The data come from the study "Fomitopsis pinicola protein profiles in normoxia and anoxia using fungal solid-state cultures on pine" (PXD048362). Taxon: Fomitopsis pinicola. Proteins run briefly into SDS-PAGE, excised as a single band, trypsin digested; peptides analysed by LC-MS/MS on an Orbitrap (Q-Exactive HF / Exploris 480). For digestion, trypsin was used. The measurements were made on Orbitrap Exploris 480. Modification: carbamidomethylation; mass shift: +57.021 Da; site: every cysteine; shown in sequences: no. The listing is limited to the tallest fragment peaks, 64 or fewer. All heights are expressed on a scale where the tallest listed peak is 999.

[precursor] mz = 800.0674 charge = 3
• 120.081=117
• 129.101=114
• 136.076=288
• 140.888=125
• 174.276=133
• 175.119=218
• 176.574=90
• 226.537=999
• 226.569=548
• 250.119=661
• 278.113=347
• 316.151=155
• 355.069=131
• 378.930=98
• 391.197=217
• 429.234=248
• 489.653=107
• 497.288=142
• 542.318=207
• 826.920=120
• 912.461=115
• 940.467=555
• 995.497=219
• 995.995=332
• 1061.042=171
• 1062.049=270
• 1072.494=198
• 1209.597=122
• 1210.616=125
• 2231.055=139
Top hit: NYLQGGIDEAKDKYDATELVR - fairly confident, 90%
PTMs: none
Monoisotopic mass: 2397.1812 Da
Explained intensity: 44%
Bonds covered: 6 of 20
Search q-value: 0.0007
Protein match: S-formylglutathione hydrolase (FOMPIDRAFT_150175, S8EG24)
Protein positions: 197-217
Residues whose order the peaks leave open: N1-Y2, G5-I7, D8-K11, D12-V20
Fragment assignments:
136.08 Y immonium
175.12 y1
250.12 a2
278.11 b2
391.20 b3
826.92 y14 2+
940.47 y17 2+
995.50 y18-H2O 2+
996.00 y18-NH3 2+
1061.04 y19 2+
1209.60 y10